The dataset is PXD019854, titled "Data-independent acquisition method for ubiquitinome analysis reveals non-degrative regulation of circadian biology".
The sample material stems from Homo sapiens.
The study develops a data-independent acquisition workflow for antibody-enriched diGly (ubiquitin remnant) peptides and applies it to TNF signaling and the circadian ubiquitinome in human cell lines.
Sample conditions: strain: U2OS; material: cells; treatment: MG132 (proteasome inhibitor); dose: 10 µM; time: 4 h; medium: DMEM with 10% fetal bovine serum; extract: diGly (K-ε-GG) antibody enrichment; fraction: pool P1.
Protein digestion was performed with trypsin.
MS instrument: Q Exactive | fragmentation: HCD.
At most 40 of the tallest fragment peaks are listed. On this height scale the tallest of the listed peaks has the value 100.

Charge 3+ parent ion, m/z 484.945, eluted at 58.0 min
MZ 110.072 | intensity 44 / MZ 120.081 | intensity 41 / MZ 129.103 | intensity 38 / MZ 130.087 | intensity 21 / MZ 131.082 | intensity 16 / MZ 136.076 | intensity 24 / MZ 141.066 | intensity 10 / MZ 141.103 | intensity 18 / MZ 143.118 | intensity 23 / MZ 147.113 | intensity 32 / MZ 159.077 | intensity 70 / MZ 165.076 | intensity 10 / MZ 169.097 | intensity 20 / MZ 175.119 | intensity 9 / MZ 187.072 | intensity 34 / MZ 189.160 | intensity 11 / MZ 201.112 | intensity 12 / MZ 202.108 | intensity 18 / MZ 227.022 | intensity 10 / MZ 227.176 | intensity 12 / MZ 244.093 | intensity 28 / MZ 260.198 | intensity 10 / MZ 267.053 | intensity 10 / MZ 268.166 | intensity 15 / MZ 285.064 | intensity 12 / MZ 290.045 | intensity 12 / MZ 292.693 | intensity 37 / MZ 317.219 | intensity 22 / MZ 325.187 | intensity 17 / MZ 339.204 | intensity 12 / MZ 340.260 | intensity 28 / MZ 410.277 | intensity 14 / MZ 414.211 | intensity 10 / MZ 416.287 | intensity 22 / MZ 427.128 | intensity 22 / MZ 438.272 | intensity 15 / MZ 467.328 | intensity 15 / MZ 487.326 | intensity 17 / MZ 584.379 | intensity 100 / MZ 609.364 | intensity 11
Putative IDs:
1) DAGLK(+114.04)NGVPAVGLK, 0.99
Modified residues: a diglycine remnant of ubiquitin on K5; Chemical formula: C63H109N19O20; Calculated mass: 1451.8096 Da; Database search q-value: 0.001; Protein match: Coatomer subunit alpha (COPA, P53621); Protein positions: 989-1002; Protein's organism: Homo sapiens; Precursor neutral mass: 1451.813 Da; Order not shown by the fragments: D1-A2, L4-V8
Peak labels:
MZ 110.072 | intensity 44 | label unknown / MZ 120.081 | intensity 41 | label unknown / MZ 129.103 | intensity 38 | label y1-H2O / MZ 130.087 | intensity 21 | label y1-NH3 / MZ 131.082 | intensity 16 | label unknown / MZ 136.076 | intensity 24 | label unknown / MZ 141.066 | intensity 10 | label unknown / MZ 141.103 | intensity 18 | label int PA-CO / MZ 143.118 | intensity 23 | label unknown / MZ 147.113 | intensity 32 | label y1 / MZ 159.077 | intensity 70 | label a2 / MZ 165.076 | intensity 10 | label unknown / MZ 169.097 | intensity 20 | label int PA / MZ 175.119 | intensity 9 | label unknown / MZ 187.072 | intensity 34 | label b2 / MZ 189.160 | intensity 11 | label unknown / MZ 201.112 | intensity 12 | label unknown / MZ 202.108 | intensity 18 | label unknown / MZ 227.022 | intensity 10 | label unknown / MZ 227.176 | intensity 12 | label unknown / MZ 244.093 | intensity 28 | label b3 / MZ 260.198 | intensity 10 | label y2 / MZ 267.053 | intensity 10 | label unknown / MZ 268.166 | intensity 15 | label int VPA / MZ 285.064 | intensity 12 | label unknown / MZ 290.045 | intensity 12 | label unknown / MZ 292.693 | intensity 37 | label y6^2 / MZ 317.219 | intensity 22 | label y3 / MZ 325.187 | intensity 17 | label int GVPA / MZ 339.204 | intensity 12 | label unknown / MZ 340.260 | intensity 28 | label unknown / MZ 410.277 | intensity 14 | label unknown / MZ 414.211 | intensity 10 | label int K(+114.04)NG / MZ 416.287 | intensity 22 | label y4 / MZ 427.128 | intensity 22 | label unknown / MZ 438.272 | intensity 15 | label int PAVGL / MZ 467.328 | intensity 15 | label unknown / MZ 487.326 | intensity 17 | label y5 / MZ 584.379 | intensity 100 | label y6 / MZ 609.364 | intensity 11 | label unknown